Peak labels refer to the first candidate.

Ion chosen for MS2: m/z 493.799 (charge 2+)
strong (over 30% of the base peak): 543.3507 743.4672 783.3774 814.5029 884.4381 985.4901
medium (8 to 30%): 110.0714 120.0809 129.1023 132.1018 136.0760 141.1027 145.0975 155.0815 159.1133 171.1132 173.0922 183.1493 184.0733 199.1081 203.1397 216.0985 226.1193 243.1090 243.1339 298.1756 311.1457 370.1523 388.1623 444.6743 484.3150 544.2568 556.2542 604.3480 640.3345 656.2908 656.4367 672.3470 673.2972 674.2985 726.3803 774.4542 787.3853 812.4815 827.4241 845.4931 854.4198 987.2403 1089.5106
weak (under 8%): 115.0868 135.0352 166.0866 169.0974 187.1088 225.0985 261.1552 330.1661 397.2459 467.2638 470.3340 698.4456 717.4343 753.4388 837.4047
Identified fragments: y5 (543.3507) | y6 (656.4367) | y7 (743.4672) | y8 (814.5029) | b2 (173.0922) | y1-H2O (129.1023) | b2-H2O (155.0815) | b3-H2O (226.1193) | a2 (145.0975) | SIP internal (298.1756) | PSLV internal (397.2459)
Leading candidate: ATASIPSLVK
Conf.: 90%
Molecular formula: C44H79N11O14
Calculated mass: 985.5808 Da
Explained intensity: 31%
Bond coverage: 4 of 9
From protein: Lipoyl amidotransferase LIPT1, mitochondrial (LIPT1, Q9Y234)
Protein positions: 204-213
Order taken from the database: A1-T2, P6-K10

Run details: Source species: Homo sapiens. Conditions of this sample: material: primary tumor tissue (colon); clinical group: gastrointestinal stromal tumor; extract: HLA class I peptides (W6/32 immunoprecipitation). No enzymatic digestion preceded the measurement of these peptides. Data acquired on Orbitrap Ascend.